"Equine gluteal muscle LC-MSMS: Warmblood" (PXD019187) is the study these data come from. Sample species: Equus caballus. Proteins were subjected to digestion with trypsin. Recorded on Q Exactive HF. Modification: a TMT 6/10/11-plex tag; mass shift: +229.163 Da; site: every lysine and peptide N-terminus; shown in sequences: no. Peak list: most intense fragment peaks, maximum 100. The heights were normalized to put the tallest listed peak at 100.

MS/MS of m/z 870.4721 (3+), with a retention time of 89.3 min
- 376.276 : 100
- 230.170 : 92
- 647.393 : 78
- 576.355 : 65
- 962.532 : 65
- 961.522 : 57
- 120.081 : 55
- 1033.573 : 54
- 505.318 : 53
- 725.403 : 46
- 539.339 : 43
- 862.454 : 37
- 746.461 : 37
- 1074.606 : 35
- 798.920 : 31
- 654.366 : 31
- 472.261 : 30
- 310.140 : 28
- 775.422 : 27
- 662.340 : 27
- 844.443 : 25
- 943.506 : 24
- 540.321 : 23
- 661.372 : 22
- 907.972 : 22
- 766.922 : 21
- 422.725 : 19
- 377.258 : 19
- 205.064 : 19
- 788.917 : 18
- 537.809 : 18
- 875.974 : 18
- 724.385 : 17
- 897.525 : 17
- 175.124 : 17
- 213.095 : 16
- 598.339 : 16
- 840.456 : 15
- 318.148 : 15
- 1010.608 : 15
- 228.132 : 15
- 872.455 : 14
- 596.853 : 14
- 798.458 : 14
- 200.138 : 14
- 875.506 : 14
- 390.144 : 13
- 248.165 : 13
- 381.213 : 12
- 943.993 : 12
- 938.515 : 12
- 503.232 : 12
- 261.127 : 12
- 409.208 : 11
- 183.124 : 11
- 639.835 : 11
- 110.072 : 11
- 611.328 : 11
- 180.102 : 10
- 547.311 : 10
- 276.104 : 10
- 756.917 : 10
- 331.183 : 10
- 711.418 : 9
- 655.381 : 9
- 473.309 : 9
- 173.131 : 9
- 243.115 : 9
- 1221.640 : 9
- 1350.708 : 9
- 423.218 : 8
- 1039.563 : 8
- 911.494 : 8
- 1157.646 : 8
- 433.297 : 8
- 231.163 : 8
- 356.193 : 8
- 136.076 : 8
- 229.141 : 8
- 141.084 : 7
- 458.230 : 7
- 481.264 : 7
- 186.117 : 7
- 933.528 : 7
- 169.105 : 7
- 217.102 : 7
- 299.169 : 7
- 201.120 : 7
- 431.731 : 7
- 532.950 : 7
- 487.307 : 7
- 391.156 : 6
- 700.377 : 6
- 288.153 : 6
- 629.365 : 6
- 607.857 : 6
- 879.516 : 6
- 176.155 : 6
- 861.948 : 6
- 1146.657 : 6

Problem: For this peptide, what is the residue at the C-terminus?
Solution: K (lysine).

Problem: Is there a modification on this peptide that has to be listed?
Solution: Yes, the peptide carries oxidation on M1 and oxidation on M9.

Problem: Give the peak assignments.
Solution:
230.170,tag ion
299.169,internal-ANI
318.148,internal-LM[+15.9949]G
356.193,internal-GANI
376.276,y(1)
390.144,internal-M[+15.9949]GAN
487.307,y(2)-H2O
505.318,y(2)
547.311,b(3)
576.355,y(3)
598.339,b(4)-CH4SO
647.393,y(4)
662.340,b(4)
746.461,y(5)
775.422,b(5)
798.458,b(6)-CH4SO
844.443,b(6)-H2O
862.454,b(6)
875.506,y(6)
897.525,b(7)-CH4SO
933.528,a(7)
943.506,b(7)-H2O
961.522,b(7)
962.532,y(7)
1010.608,b(8)-CH4SO
1033.573,y(8)
1074.606,b(8)
1146.657,y(9)
1157.646,b(9)-CH4SO
1221.640,b(9)

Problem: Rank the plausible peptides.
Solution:
1. M[+15.9949]GIDISVLM[+15.9949]GANIASEVAAEK (confidence 99%)
Another precursor seems to contribute: FSKEEIEQM[+15.9949]FAAFPPDVTGNLDYK (4+, m/z 870.71): y(2) 539.339, y(3) 654.366, y(6) 938.515, y(7) 1039.563, y(10) 1350.708